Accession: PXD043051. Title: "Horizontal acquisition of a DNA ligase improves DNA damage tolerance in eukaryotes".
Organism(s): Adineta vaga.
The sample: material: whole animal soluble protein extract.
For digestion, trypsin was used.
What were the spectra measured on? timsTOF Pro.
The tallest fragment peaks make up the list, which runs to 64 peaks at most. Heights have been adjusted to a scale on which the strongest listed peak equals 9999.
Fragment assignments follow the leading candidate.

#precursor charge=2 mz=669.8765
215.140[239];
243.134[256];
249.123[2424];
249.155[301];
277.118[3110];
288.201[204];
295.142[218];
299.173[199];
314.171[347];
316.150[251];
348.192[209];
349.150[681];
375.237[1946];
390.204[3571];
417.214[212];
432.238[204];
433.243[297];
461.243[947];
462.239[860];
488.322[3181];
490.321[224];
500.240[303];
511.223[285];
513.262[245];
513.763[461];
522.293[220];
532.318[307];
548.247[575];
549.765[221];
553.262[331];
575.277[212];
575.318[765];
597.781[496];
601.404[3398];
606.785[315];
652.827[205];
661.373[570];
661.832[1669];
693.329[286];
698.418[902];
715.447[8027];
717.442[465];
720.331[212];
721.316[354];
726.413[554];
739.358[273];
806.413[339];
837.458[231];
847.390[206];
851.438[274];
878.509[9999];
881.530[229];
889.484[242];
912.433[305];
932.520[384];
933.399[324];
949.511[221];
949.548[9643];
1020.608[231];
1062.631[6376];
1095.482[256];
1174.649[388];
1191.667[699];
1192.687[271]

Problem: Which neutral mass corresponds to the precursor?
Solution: 1337.738 Da; that is (m/z − 1.00728) times 2.

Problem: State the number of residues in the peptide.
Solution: Length: 11 residues.

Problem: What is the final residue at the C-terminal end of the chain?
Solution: It is arginine (R).

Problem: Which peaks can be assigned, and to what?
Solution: int(EL-CO) = 215.14 | int(EL) = 243.13 | a2 = 249.12 | b2 = 277.12 | y2 = 288.20 | int(ELA) = 314.17 | int(LAY) = 348.19 | int(AYN) = 349.15 | y3 = 375.24 | b3 = 390.20 | a4 = 433.24 | b4 = 461.24 | y4 = 488.32 | y5 = 601.40 | prec-NH3 2+ = 661.37 | y6-NH3 = 698.42 | y6 = 715.45 | b6-H2O = 720.33 | b6-NH3 = 721.32 | b7 = 851.44 | y7 = 878.51 | y8-NH3 = 932.52 | y8 = 949.55 | y9 = 1062.63 | y10-NH3 = 1174.65 | y10 = 1191.67

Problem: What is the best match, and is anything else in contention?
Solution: FELAYNLLSLR
Assignment confidence: secure, 99%
Not ruled out: none found

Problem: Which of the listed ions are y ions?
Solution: y2, y3, y4, y5, y6, y7, y8, y9 and y10.

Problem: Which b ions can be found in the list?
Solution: b2, b3, b4 and b7.

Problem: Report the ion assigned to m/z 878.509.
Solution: For m/z 878.509, the assignment is y7: the last 7 residues (YNLLSLR), charge 1+.